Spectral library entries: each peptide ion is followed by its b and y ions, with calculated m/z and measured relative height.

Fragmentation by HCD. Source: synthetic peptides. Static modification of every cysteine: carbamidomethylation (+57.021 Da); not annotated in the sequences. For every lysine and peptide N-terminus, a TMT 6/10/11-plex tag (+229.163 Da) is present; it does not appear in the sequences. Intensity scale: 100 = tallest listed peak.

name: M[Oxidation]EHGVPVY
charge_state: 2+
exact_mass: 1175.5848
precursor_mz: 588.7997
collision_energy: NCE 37
peakList:
  - mz: 182.08
    intensity: 5.0
    ann: "y1"
  - mz: 281.15
    intensity: 13.0
    ann: "y2"
  - mz: 350.67
    intensity: 100.0
    ann: "b4++"
  - mz: 377.21
    intensity: 7.0
    ann: "b1"
  - mz: 378.20
    intensity: 28.0
    ann: "y3"
  - mz: 400.20
    intensity: 39.0
    ann: "b5++"
  - mz: 400.70
    intensity: 8.0
    ann: "y7++"
  - mz: 448.73
    intensity: 4.0
    ann: "b6++"
  - mz: 506.25
    intensity: 9.0
    ann: "b2"
  - mz: 643.31
    intensity: 12.0
    ann: "b3"
  - mz: 700.33
    intensity: 55.0
    ann: "b4"
  - mz: 799.40
    intensity: 39.0
    ann: "b5"
  - mz: 800.39
    intensity: 8.0
    ann: "y7"

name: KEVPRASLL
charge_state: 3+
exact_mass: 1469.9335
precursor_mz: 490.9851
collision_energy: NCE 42
peakList:
  - mz: 132.10
    intensity: 26.0
    ann: "y1"
  - mz: 245.19
    intensity: 10.0
    ann: "y2"
  - mz: 280.18
    intensity: 3.0
    ann: "y5++"
  - mz: 294.22
    intensity: 13.0
    ann: "b1++"
  - mz: 358.74
    intensity: 95.0
    ann: "b2++"
  - mz: 408.27
    intensity: 100.0
    ann: "b3++"
  - mz: 456.80
    intensity: 10.0
    ann: "b4++"
  - mz: 559.36
    intensity: 18.0
    ann: "y5"
  - mz: 570.37
    intensity: 4.0
    ann: "b6++"
  - mz: 587.43
    intensity: 3.0
    ann: "b1"
  - mz: 613.88
    intensity: 3.0
    ann: "b7++"
  - mz: 656.41
    intensity: 31.0
    ann: "y6"
  - mz: 716.47
    intensity: 9.0
    ann: "b2"
  - mz: 755.48
    intensity: 16.0
    ann: "y7"
  - mz: 815.54
    intensity: 7.0
    ann: "b3"
  - mz: 884.52
    intensity: 10.0
    ann: "y8"

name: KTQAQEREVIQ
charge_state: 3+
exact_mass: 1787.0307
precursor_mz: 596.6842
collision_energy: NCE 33
peakList:
  - mz: 147.08
    intensity: 100.0
    ann: "y1"
  - mz: 260.16
    intensity: 38.6
    ann: "y2"
  - mz: 294.22
    intensity: 24.6
    ann: "b1++"
  - mz: 344.74
    intensity: 19.3
    ann: "b2++"
  - mz: 408.77
    intensity: 47.4
    ann: "b3++"
  - mz: 444.29
    intensity: 21.1
    ann: "b4++"
  - mz: 508.32
    intensity: 28.1
    ann: "b5++"
  - mz: 572.84
    intensity: 35.1
    ann: "b6++"
  - mz: 587.43
    intensity: 3.5
    ann: "b1"
  - mz: 644.37
    intensity: 17.5
    ann: "y5"
  - mz: 650.89
    intensity: 7.0
    ann: "b7++"
  - mz: 715.41
    intensity: 17.5
    ann: "b8++"
  - mz: 764.95
    intensity: 57.9
    ann: "b9++"
  - mz: 773.42
    intensity: 7.0
    ann: "y6"
  - mz: 821.49
    intensity: 56.2
    ann: "b10++"
  - mz: 901.47
    intensity: 7.0
    ann: "y7"
  - mz: 972.51
    intensity: 17.5
    ann: "y8"
  - mz: 1100.57
    intensity: 7.0
    ann: "y9"
  - mz: 1201.62
    intensity: 10.5
    ann: "y10"

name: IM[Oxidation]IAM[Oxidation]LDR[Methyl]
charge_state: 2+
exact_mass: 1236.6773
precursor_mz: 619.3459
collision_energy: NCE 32
peakList:
  - mz: 189.13
    intensity: 100.0
    ann: "y1"
  - mz: 304.16
    intensity: 3.0
    ann: "y2"
  - mz: 343.25
    intensity: 25.0
    ann: "b1"
  - mz: 417.25
    intensity: 6.0
    ann: "y3"
  - mz: 490.29
    intensity: 7.0
    ann: "b2"
  - mz: 603.37
    intensity: 6.0
    ann: "b3"
  - mz: 635.32
    intensity: 4.0
    ann: "y5"
  - mz: 674.41
    intensity: 8.0
    ann: "b4"
  - mz: 748.40
    intensity: 3.0
    ann: "y6"
  - mz: 821.45
    intensity: 7.0
    ann: "b5"
  - mz: 895.44
    intensity: 6.0
    ann: "y7"
  - mz: 934.53
    intensity: 2.0
    ann: "b6"
  - mz: 1049.56
    intensity: 14.0
    ann: "b7"

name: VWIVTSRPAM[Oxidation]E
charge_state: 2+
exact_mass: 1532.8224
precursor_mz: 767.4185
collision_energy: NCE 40
peakList:
  - mz: 148.06
    intensity: 3.0
    ann: "y1"
  - mz: 295.10
    intensity: 7.0
    ann: "y2"
  - mz: 310.15
    intensity: 3.0
    ann: "y5++"
  - mz: 329.24
    intensity: 100.0
    ann: "b1"
  - mz: 366.13
    intensity: 2.0
    ann: "y3"
  - mz: 463.19
    intensity: 6.0
    ann: "y4"
  - mz: 515.32
    intensity: 49.0
    ann: "b2"
  - mz: 536.33
    intensity: 21.0
    ann: "b7++"
  - mz: 584.86
    intensity: 2.0
    ann: "b8++"
  - mz: 620.37
    intensity: 4.0
    ann: "b9++"
  - mz: 628.40
    intensity: 45.0
    ann: "b3"
  - mz: 727.47
    intensity: 33.0
    ann: "b4"
  - mz: 807.37
    intensity: 2.0
    ann: "y7"
  - mz: 828.52
    intensity: 11.0
    ann: "b5"
  - mz: 906.43
    intensity: 3.0
    ann: "y8"
  - mz: 915.55
    intensity: 7.0
    ann: "b6"
  - mz: 1019.52
    intensity: 2.0
    ann: "y9"
  - mz: 1205.60
    intensity: 3.0
    ann: "y10"

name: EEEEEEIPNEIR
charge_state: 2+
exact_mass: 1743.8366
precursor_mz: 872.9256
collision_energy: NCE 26
peakList:
  - mz: 175.12
    intensity: 30.0
    ann: "y1"
  - mz: 288.20
    intensity: 64.0
    ann: "y2"
  - mz: 359.21
    intensity: 24.0
    ann: "b1"
  - mz: 417.25
    intensity: 3.0
    ann: "y3"
  - mz: 488.26
    intensity: 21.0
    ann: "b2"
  - mz: 531.29
    intensity: 2.0
    ann: "y4"
  - mz: 617.30
    intensity: 20.0
    ann: "b3"
  - mz: 628.34
    intensity: 47.0
    ann: "y5"
  - mz: 741.43
    intensity: 42.0
    ann: "y6"
  - mz: 746.34
    intensity: 19.0
    ann: "b4"
  - mz: 870.47
    intensity: 21.0
    ann: "y7"
  - mz: 875.38
    intensity: 21.0
    ann: "b5"
  - mz: 999.51
    intensity: 19.0
    ann: "y8"
  - mz: 1004.43
    intensity: 65.0
    ann: "b6"
  - mz: 1117.51
    intensity: 100.0
    ann: "b7"
  - mz: 1128.55
    intensity: 20.0
    ann: "y9"
  - mz: 1257.60
    intensity: 16.0
    ann: "y10"
  - mz: 1328.61
    intensity: 4.0
    ann: "b9"
  - mz: 1386.64
    intensity: 17.0
    ann: "y11"
  - mz: 1457.65
    intensity: 37.0
    ann: "b10"
  - mz: 1570.73
    intensity: 15.0
    ann: "b11"

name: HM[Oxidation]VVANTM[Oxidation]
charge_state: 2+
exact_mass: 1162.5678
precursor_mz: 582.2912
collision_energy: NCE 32
peakList:
  - mz: 166.05
    intensity: 84.0
    ann: "y1"
  - mz: 267.10
    intensity: 79.0
    ann: "y2"
  - mz: 356.70
    intensity: 32.0
    ann: "b4++"
  - mz: 367.23
    intensity: 20.0
    ann: "b1"
  - mz: 381.14
    intensity: 15.0
    ann: "y3"
  - mz: 392.22
    intensity: 25.0
    ann: "b5++"
  - mz: 449.24
    intensity: 26.0
    ann: "b6++"
  - mz: 452.18
    intensity: 5.0
    ann: "y4"
  - mz: 499.77
    intensity: 18.0
    ann: "b7++"
  - mz: 514.26
    intensity: 25.0
    ann: "b2"
  - mz: 613.33
    intensity: 63.0
    ann: "b3"
  - mz: 712.40
    intensity: 100.0
    ann: "b4"
  - mz: 783.44
    intensity: 89.0
    ann: "b5"
  - mz: 897.48
    intensity: 89.0
    ann: "b6"
  - mz: 998.53
    intensity: 17.0
    ann: "b7"

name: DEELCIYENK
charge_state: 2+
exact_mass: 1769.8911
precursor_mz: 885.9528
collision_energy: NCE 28
peakList:
  - mz: 345.20
    intensity: 57.0
    ann: "b1"
  - mz: 376.28
    intensity: 59.0
    ann: "y1"
  - mz: 474.24
    intensity: 47.0
    ann: "b2"
  - mz: 490.32
    intensity: 78.0
    ann: "y2"
  - mz: 603.28
    intensity: 71.0
    ann: "b3"
  - mz: 619.36
    intensity: 50.0
    ann: "y3"
  - mz: 716.37
    intensity: 66.0
    ann: "b4"
  - mz: 782.42
    intensity: 100.0
    ann: "y4"
  - mz: 876.40
    intensity: 70.0
    ann: "b5"
  - mz: 895.51
    intensity: 45.0
    ann: "y5"
  - mz: 989.48
    intensity: 79.0
    ann: "b6"
  - mz: 1055.54
    intensity: 50.0
    ann: "y6"
  - mz: 1152.54
    intensity: 27.0
    ann: "b7"
  - mz: 1168.62
    intensity: 54.0
    ann: "y7"
  - mz: 1281.59
    intensity: 52.0
    ann: "b8"
  - mz: 1426.71
    intensity: 35.0
    ann: "y9"

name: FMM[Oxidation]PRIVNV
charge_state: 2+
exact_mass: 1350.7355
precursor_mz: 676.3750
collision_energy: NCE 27
peakList:
  - mz: 232.13
    intensity: 36.0
    ann: "y2"
  - mz: 331.20
    intensity: 18.0
    ann: "y3"
  - mz: 377.24
    intensity: 97.0
    ann: "b1"
  - mz: 422.74
    intensity: 18.0
    ann: "y7++"
  - mz: 454.74
    intensity: 41.0
    ann: "b5++"
  - mz: 508.28
    intensity: 44.0
    ann: "b2"
  - mz: 560.81
    intensity: 43.0
    ann: "b7++"
  - mz: 617.84
    intensity: 100.0
    ann: "b8++"
  - mz: 655.31
    intensity: 69.0
    ann: "b3"
  - mz: 697.44
    intensity: 74.0
    ann: "y6"
  - mz: 844.47
    intensity: 19.0
    ann: "y7"
  - mz: 975.51
    intensity: 56.0
    ann: "y8"

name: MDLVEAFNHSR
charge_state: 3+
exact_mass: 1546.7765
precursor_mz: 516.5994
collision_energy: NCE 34
peakList:
  - mz: 175.12
    intensity: 7.0
    ann: "y1"
  - mz: 200.11
    intensity: 5.0
    ann: "y3++"
  - mz: 257.13
    intensity: 6.0
    ann: "y4++"
  - mz: 262.15
    intensity: 11.0
    ann: "y2"
  - mz: 330.66
    intensity: 12.0
    ann: "y5++"
  - mz: 361.21
    intensity: 2.0
    ann: "b1"
  - mz: 366.18
    intensity: 18.0
    ann: "y6++"
  - mz: 399.21
    intensity: 16.0
    ann: "y3"
  - mz: 430.70
    intensity: 8.0
    ann: "y7++"
  - mz: 476.24
    intensity: 49.0
    ann: "b2"
  - mz: 480.24
    intensity: 2.0
    ann: "y8++"
  - mz: 513.25
    intensity: 38.0
    ann: "y4"
  - mz: 589.32
    intensity: 100.0
    ann: "b3"
  - mz: 660.32
    intensity: 35.0
    ann: "y5"
  - mz: 688.39
    intensity: 50.0
    ann: "b4"
  - mz: 731.36
    intensity: 37.0
    ann: "y6"
  - mz: 817.43
    intensity: 31.0
    ann: "b5"
  - mz: 860.40
    intensity: 36.0
    ann: "y7"
  - mz: 888.47
    intensity: 14.0
    ann: "b6"
  - mz: 959.47
    intensity: 2.0
    ann: "y8"
  - mz: 1035.54
    intensity: 2.0
    ann: "b7"
  - mz: 1149.58
    intensity: 1.0
    ann: "b8"

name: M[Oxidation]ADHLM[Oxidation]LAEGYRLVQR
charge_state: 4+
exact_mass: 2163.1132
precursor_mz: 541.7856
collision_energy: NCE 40
peakList:
  - mz: 175.12
    intensity: 100.0
    ann: "y1"
  - mz: 303.18
    intensity: 14.3
    ann: "y2"
  - mz: 336.22
    intensity: 2.4
    ann: "y5++"
  - mz: 350.67
    intensity: 54.8
    ann: "b4++"
  - mz: 377.21
    intensity: 7.1
    ann: "b1"
  - mz: 402.25
    intensity: 19.0
    ann: "y3"
  - mz: 407.21
    intensity: 11.9
    ann: "b5++"
  - mz: 417.75
    intensity: 4.8
    ann: "y6++"
  - mz: 446.26
    intensity: 78.6
    ann: "y7++"
  - mz: 448.24
    intensity: 9.5
    ann: "b2"
  - mz: 480.73
    intensity: 16.7
    ann: "b6++"
  - mz: 510.78
    intensity: 19.0
    ann: "y8++"
  - mz: 515.33
    intensity: 35.7
    ann: "y4"
  - mz: 534.62
    intensity: 4.8
    ann: "y13+++"
  - mz: 537.27
    intensity: 4.8
    ann: "b7++"
  - mz: 546.30
    intensity: 66.7
    ann: "y9++"
  - mz: 563.27
    intensity: 57.1
    ann: "b3"
  - mz: 572.79
    intensity: 2.4
    ann: "b8++"
  - mz: 596.65
    intensity: 2.4
    ann: "y15+++"
  - mz: 602.84
    intensity: 97.6
    ann: "y10++"
  - mz: 676.36
    intensity: 28.6
    ann: "y11++"
  - mz: 700.33
    intensity: 28.6
    ann: "b4"
  - mz: 732.90
    intensity: 11.9
    ann: "y12++"
  - mz: 1091.60
    intensity: 2.4
    ann: "y9"

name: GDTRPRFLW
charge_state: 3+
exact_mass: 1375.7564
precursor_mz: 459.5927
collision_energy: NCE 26
peakList:
  - mz: 205.10
    intensity: 2.0
    ann: "y1"
  - mz: 330.19
    intensity: 1.0
    ann: "b4++"
  - mz: 402.22
    intensity: 52.0
    ann: "b2"
  - mz: 488.28
    intensity: 100.0
    ann: "y7++"
  - mz: 718.40
    intensity: 4.0
    ann: "y5"

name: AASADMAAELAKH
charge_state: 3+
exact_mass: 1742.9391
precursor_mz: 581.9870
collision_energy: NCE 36
peakList:
  - mz: 156.08
    intensity: 36.0
    ann: "y1"
  - mz: 257.17
    intensity: 6.0
    ann: "y2++"
  - mz: 292.69
    intensity: 11.0
    ann: "y3++"
  - mz: 301.21
    intensity: 5.0
    ann: "b1"
  - mz: 349.23
    intensity: 10.0
    ann: "y4++"
  - mz: 372.24
    intensity: 5.0
    ann: "b2"
  - mz: 413.75
    intensity: 3.0
    ann: "y5++"
  - mz: 449.27
    intensity: 5.0
    ann: "y6++"
  - mz: 459.28
    intensity: 6.0
    ann: "b3"
  - mz: 484.79
    intensity: 2.0
    ann: "y7++"
  - mz: 513.33
    intensity: 27.0
    ann: "y2"
  - mz: 530.31
    intensity: 9.0
    ann: "b4"
  - mz: 584.37
    intensity: 36.0
    ann: "y3"
  - mz: 645.34
    intensity: 100.0
    ann: "b5"
  - mz: 697.46
    intensity: 18.0
    ann: "y4"
  - mz: 776.38
    intensity: 37.0
    ann: "b6"
  - mz: 794.94
    intensity: 11.0
    ann: "b12++"
  - mz: 826.50
    intensity: 9.0
    ann: "y5"
  - mz: 847.42
    intensity: 21.0
    ann: "b7"
  - mz: 897.54
    intensity: 8.0
    ann: "y6"
  - mz: 918.46
    intensity: 12.0
    ann: "b8"
  - mz: 968.57
    intensity: 3.0
    ann: "y7"
  - mz: 1047.50
    intensity: 11.0
    ann: "b9"
  - mz: 1160.58
    intensity: 2.0
    ann: "b10"